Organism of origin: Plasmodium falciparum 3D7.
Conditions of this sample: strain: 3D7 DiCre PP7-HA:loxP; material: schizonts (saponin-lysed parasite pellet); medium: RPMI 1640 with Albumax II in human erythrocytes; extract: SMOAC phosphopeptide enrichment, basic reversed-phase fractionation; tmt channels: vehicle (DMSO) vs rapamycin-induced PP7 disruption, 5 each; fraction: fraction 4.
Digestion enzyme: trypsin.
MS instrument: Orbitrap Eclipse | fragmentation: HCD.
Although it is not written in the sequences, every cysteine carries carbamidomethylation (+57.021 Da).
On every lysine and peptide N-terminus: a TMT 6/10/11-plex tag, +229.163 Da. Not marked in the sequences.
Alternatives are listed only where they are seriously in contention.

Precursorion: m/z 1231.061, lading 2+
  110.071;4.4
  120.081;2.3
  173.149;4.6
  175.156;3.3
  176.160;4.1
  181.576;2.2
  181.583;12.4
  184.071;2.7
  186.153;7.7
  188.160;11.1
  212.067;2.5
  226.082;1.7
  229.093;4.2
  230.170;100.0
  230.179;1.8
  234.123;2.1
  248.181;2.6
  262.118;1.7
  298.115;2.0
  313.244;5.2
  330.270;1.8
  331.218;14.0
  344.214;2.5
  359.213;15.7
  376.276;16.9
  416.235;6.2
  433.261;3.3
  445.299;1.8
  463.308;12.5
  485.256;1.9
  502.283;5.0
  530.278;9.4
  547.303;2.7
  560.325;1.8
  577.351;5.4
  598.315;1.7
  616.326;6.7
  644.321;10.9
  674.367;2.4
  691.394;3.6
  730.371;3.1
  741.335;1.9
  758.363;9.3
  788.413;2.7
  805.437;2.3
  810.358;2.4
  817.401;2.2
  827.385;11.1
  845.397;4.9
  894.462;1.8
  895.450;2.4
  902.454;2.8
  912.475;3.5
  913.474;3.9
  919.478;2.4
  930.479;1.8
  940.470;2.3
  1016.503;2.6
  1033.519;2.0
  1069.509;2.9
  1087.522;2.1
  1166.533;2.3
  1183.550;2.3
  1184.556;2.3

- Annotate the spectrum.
  y1 (376.276) | y2 (463.308) | y3 (577.351) | y4 (691.394) | y5 (805.437) | y6 (919.478) | y7 (1033.519) | b1 (359.213) | b2 (416.235) | b3 (530.278) | b4 (644.321) | b5 (758.363) | y2-18 (445.299) | y3-17 (560.325) | y4-17 (674.367) | y5-17 (788.413) | y6-17 (902.454) | y7-17 (1016.503) | b5-17 (741.335) | b6-98 (827.385) | b7-98 (940.470) | b8-98 (1069.509) | b9-98 (1183.550) | a1 (331.218) | a3 (502.283) | a4 (616.326) | a5 (730.371) | immonium F (120.081) | intact tag (230.170) | b9-98 isotope (1184.556)

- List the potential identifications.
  {"EGNNNS(ph)LENFNNNNNSK": 0.99}

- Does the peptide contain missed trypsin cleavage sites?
  None present.

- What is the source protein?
  Major facilitator superfamily domain-containing protein, putative (PF3D7_0916000, Q8I2Z2), residues 509 to 525.

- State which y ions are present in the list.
  y1, y2, y3, y4, y5, y6 and y7.

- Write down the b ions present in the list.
  b1, b2, b3, b4 and b5.